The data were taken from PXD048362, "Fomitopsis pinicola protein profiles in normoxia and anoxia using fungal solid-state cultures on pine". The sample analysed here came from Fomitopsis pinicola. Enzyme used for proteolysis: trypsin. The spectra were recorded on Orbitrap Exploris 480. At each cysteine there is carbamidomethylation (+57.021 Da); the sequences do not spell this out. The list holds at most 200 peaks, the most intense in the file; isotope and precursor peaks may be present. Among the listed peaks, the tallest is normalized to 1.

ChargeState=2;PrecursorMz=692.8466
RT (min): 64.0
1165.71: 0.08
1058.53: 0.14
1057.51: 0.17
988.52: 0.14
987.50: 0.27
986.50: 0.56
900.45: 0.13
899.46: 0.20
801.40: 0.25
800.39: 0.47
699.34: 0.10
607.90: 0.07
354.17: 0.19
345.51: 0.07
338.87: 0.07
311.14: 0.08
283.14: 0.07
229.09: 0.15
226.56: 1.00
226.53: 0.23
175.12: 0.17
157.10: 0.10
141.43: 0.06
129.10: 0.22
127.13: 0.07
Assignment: VGGNASVTEFFTR 0.99
Mass error: +0.3 ppm
Explained intensity: 46%
Precursor neutral mass: 1383.679 Da
Order taken from the database: V1-G2, G3-A5, E9-T12
Interpreted peaks: 129.10 [a2], 157.10 [b2], 175.12 [y1], 229.09 [internal GGN], 311.14 [b4-NH3], 699.34 [y5], 800.39 [y6], 801.40 [y6 isotope], 899.46 [y7], 986.50 [y8]